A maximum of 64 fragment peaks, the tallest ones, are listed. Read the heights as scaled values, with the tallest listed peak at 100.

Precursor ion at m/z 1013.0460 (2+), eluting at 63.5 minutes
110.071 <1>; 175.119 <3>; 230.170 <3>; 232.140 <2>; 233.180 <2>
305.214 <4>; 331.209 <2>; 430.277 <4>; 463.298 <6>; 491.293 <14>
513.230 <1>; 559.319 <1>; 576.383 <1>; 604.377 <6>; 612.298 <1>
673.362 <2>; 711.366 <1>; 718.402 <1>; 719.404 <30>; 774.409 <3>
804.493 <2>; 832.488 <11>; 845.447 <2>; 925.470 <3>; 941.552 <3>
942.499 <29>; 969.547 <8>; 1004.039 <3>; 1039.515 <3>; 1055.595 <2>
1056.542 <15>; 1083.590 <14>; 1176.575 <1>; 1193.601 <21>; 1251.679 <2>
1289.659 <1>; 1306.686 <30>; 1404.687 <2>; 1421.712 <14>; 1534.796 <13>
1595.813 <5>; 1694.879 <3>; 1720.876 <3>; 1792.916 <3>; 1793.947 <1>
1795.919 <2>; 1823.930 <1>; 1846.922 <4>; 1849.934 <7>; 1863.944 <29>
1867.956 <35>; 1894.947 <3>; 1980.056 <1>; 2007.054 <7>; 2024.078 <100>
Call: (tmtpro)-WIDIHNPATNEVVGR
How sure: 0.99
PTMs: a TMTpro tag on the N-terminus | Molecular formula: C84[13C]7H142N24[15N]2O26 | Monoisotopic mass: 2024.0764 Da | Bond coverage: 14 of 14 | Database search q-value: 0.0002 | Species: Rattus norvegicus
Ion assignments: 110.071 = immonium H, 175.119 = y1, 232.140 = y2, 305.214 = cleaved tag, 331.209 = y3, 430.277 = y4, 463.298 = a1, 491.293 = b1, 513.230 = internal PATNE, 559.319 = y5, 576.383 = a2, 604.377 = b2, 612.298 = internal PATNEV, 673.362 = y6, 711.366 = y13^2, 719.404 = b3, 774.409 = y7, 804.493 = a4, 832.488 = b4, 845.447 = y8, 925.470 = y9-17, 941.552 = a5, 942.499 = y9, 969.547 = b5, 1004.039 = p-18^2, 1039.515 = y10-17, 1055.595 = a6, 1056.542 = y10, 1083.590 = b6, 1176.575 = y11-17, 1193.601 = y11, 1251.679 = b8, 1289.659 = y12-17, 1306.686 = y12, 1404.687 = y13-17, 1421.712 = y13, 1534.796 = y14, 1595.813 = b11, 1694.879 = b12, 1793.947 = b13

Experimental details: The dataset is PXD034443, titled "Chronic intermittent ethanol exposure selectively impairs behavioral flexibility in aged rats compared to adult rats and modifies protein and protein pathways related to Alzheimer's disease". Sample: Rattus norvegicus. The protease used was trypsin. The experiment used Q Exactive HF as its mass spectrometer.